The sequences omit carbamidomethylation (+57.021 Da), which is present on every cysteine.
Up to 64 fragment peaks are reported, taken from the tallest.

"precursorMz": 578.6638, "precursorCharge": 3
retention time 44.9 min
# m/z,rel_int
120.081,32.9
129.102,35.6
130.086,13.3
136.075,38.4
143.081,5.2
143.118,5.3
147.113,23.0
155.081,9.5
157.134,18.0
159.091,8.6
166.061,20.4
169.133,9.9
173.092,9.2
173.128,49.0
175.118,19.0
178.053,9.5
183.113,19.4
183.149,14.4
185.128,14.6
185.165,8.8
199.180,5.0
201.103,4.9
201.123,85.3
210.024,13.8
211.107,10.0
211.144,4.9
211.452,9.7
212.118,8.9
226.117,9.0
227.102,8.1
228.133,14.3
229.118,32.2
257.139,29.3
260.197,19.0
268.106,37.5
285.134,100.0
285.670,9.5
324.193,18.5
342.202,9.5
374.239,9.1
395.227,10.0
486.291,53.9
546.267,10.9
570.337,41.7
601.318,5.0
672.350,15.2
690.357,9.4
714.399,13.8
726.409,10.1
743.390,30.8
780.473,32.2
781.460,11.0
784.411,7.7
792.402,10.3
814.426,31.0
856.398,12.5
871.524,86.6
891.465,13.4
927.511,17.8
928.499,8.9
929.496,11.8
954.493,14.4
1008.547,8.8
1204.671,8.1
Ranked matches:
1. ATAASKPVPMPLPAQVR: 90%
Molecular formula: C77H132N22O21S | Calculated mass: 1732.9658 Da | Precursor error: +2.2 ppm | Intensity explained: 17% | Cleavages seen: 6 of 16 | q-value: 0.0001 | Stretches of unproven order: A1-T2, A3-K6, P7-V8, P9-M10, P11-L12, P13-V16
Interpreted peaks: 155.081: b2-H2O, 173.092: b2, 175.118: y1, 226.117: b3-H2O, 257.139: b6-NH3²⁺, 285.670: y5²⁺, 570.337: y5, 726.409: b8, 780.473: y7, 781.460: y15²⁺, 954.493: b10, 1008.547: y9, 1204.671: y11

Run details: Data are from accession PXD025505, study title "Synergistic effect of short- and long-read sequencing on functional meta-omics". Experimental condition: organism: human gut metagenome; material: feces; clinical group: healthy; extract: protein fraction from sequential DNA/RNA/protein extraction, in-gel tryptic digest. Digestion: trypsin. For these measurements the instrument was Q Exactive HF.